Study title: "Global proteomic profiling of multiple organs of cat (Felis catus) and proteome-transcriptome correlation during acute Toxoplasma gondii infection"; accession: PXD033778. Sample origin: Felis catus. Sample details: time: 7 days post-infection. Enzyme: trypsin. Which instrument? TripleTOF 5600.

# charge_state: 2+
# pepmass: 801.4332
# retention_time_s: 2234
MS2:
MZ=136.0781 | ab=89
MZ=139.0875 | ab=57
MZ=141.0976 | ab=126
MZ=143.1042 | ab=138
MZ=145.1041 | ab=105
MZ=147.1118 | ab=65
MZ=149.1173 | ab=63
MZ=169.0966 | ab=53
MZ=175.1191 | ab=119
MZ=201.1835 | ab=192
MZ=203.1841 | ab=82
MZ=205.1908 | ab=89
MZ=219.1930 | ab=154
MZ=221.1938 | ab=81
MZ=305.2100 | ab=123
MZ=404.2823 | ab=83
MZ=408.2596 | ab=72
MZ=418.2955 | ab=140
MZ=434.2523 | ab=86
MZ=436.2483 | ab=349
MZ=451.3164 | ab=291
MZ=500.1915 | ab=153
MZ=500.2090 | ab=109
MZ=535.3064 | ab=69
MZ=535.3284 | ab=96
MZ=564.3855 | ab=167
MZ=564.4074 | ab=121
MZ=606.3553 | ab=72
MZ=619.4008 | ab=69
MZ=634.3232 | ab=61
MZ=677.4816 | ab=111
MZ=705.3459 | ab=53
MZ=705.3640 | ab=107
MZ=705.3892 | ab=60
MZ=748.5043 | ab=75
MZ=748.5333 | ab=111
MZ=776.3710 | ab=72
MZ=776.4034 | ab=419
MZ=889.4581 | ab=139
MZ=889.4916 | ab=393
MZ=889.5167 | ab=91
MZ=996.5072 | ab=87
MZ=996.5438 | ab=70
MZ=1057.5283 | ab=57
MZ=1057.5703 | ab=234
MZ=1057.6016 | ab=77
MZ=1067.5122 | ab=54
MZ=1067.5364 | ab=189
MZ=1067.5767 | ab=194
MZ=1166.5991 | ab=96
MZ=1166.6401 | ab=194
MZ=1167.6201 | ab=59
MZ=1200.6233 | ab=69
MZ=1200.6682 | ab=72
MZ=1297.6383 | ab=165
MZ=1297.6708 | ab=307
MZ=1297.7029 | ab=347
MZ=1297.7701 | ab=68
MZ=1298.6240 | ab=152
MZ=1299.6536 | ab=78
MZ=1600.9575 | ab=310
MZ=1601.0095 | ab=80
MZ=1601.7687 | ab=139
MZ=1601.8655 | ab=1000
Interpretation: [+304.2054]-MVAGANFYIVGR, probability 0.90
PTMs: an iTRAQ 8-plex tag on the N-terminus | Theoretical neutral mass: 1600.8702 Da | Mass error: -11.5 ppm | Share of listed intensity explained: 14% | Backbone bonds with an ion: 4 of 11 | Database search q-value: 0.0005 | Organism: Felis catus | Residues whose order the peaks leave open: G4-G11
Interpreted peaks:
136.08,immonium Y
175.12,y1
408.26,a1
436.25,b1
535.33,b2
606.36,b3
996.54,y9
1067.58,y10
1166.64,y11